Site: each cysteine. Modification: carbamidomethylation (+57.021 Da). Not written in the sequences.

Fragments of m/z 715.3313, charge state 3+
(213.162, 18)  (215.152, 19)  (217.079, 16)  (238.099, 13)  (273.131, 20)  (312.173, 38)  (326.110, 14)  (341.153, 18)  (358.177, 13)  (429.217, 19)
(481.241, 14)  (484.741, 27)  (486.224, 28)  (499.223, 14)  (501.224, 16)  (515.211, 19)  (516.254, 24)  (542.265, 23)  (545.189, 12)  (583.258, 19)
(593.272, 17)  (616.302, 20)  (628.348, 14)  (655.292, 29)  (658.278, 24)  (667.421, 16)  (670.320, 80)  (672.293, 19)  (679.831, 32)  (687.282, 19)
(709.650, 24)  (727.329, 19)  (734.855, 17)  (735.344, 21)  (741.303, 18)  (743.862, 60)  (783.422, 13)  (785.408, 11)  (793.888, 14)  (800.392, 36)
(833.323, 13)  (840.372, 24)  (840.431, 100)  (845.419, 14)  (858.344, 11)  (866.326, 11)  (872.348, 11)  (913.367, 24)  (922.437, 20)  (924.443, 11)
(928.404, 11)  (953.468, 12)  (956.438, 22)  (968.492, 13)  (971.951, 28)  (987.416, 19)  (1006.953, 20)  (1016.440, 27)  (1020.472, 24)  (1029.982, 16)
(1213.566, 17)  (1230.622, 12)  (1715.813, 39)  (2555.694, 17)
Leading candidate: NWEDLQQDFQGIQETHR (prob. 99%)
Mods: none
Precursor mass error: +0.1 ppm
Explained intensity: 42%
Bond coverage: 10 of 16
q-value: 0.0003
Protein: Transmembrane protein 120A (Tmem120a, Q8C1E7)
Residues: 15-31
Protein's organism: Mus musculus
Measured neutral mass: 2142.972 Da
Annotated peaks:
m/z 273.131: a2
m/z 312.173: y2
m/z 484.741: y8^2
m/z 542.265: y4
m/z 545.189: b4
m/z 658.278: b5
m/z 670.320: y5
m/z 679.831: y11^2
m/z 709.650: precursor-17^3
m/z 734.855: y12-18^2
m/z 735.344: y12-17^2
m/z 743.862: y12^2
m/z 783.422: y6
m/z 800.392: y13^2
m/z 840.431: y7
m/z 922.437: y15^2
m/z 968.492: y8
m/z 1006.953: y16-17^2
m/z 1213.566: y10-17

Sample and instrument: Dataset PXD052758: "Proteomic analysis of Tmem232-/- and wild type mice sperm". The sample derives from Mus musculus. Sample conditions: material: sperm from caudal epididymis; time: 8 weeks old; multiplexed genotypes: Tmem232 knockout and wild type. Enzyme: trypsin. The measurements were made on timsTOF Pro. The software merged each recognised isotope cluster into one peak at charge 1.